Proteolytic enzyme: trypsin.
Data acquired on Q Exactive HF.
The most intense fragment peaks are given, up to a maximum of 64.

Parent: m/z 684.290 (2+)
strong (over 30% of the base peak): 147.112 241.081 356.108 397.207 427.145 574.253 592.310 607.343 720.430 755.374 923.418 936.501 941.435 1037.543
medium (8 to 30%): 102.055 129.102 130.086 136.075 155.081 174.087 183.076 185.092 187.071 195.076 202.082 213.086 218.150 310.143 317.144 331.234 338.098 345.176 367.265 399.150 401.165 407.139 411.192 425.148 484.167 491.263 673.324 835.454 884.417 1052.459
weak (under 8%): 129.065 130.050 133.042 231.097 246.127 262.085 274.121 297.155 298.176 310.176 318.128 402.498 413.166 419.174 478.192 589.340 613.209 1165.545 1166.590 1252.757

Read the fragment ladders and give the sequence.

For precursor m/z 684.290 and charge 2+: neutral mass 1366.565 Da.

y ions: C-terminus first, starting mass water plus a proton (19.018):
y1 147.112: +128.094 = K
y2 218.150: +71.038 = A
y3 331.234: +113.084 = L/I
y4 491.263: +160.029 = C(+57.02)
y5 592.310: +101.047 = T
y6 755.374: +163.064 = Y
y7 884.417: +129.043 = E
y8 941.435: +57.018 = G
Gap from the last y ion to MH+: 426.14 = an open gap

Reading the b ions from the N-terminus, with a proton (1.007) as the start:
b ion 241.081: +240.074 = an open gap
b ion 356.108: +115.027 = D
b ion 427.145: +71.037 = A
b ion 484.167: +57.022 = G
b ion 613.209: +129.042 = E

These singly charged ions give only part of the sequence: <240.074>DAGEYTC[Carbamidomethyl]LAK. Each L may be isoleucine.

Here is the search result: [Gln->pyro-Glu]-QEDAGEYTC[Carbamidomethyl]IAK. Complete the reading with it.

The gap of 240.074 is [Gln->pyro-Glu]-QE, calculated 240.075.
Whole peptide: calculated 1366.571 Da, measured 1366.565.

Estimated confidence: 99%
Peak identities: 356.108 is b3+; 755.374 is y6+; 941.435 is y8+; 241.081 is b2+; 592.310 is y5+; 427.145 is b4+; 147.112 is y1+; 218.150 is y2+; 484.167 is b5+; 102.055 is imm E; 129.102 is y1-H2O+; 491.263 is y4+; 213.086 is a2+; 130.086 is y1-NH3+; 187.071 is internal DA; 884.417 is y7+; 399.150 is a4+; 136.075 is imm Y; 331.234 is y3+; 338.098 is b3-H2O+; 407.139 is internal YTC[Carbamidomethyl]-H2O; 425.148 is internal YTC[Carbamidomethyl]; 613.209 is b6+; 129.065 is internal AG; 246.127 is internal C[Carbamidomethyl]I-CO; 133.042 is imm C(cam); 274.121 is internal C[Carbamidomethyl]I; 262.085 is internal TC[Carbamidomethyl]
Likely also present: EAETTDLPLSYK (2+), giving 310.176 is y2+; 397.207 is y3+; 607.343 is y5+; 720.430 is y6+; 835.454 is y7+; 936.501 is y8+; 1037.543 is y9+; 1166.590 is y10+